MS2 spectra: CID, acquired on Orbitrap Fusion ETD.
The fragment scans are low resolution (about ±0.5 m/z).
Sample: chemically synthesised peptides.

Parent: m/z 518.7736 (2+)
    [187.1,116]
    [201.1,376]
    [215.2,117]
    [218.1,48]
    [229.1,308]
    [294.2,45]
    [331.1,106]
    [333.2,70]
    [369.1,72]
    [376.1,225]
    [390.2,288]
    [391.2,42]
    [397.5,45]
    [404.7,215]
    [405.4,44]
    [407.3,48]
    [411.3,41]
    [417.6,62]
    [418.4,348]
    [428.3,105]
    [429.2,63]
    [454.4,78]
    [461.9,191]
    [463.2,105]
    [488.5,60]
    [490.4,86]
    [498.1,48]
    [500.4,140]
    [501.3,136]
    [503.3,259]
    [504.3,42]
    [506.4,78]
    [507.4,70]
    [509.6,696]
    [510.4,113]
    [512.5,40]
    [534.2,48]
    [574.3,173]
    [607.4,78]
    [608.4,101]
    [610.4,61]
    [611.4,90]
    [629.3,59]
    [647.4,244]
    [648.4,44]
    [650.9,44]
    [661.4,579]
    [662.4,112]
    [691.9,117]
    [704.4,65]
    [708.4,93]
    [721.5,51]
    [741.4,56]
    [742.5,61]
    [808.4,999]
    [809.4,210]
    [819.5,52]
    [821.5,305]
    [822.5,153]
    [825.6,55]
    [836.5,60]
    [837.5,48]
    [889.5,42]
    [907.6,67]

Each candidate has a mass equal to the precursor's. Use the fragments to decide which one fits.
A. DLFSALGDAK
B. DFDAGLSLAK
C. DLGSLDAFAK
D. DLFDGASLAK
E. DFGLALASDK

A. Tally of matched b and y ions: 16 for A, 5 for B, 7 for C, 9 for D and 1 for E.

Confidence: 0.99
Peak assignments: {"808.4": "y8", "509.6": "prec-H2O^2+", "661.4": "y7", "201.1": "a2", "229.1": "b2", "390.2": "y4", "503.3": "y5", "647.4": "b6", "376.1": "b3", "404.7": "y8^2+", "809.4": "y8 13C", "574.3": "y6", "662.4": "y7 13C", "331.1": "y7^2+", "463.2": "b4", "333.2": "y3", "704.4": "b7", "629.3": "b6-H2O", "819.5": "b8", "218.1": "y2", "534.2": "b5", "648.4": "b6 13C", "504.3": "y5 13C", "391.2": "y4 13C"}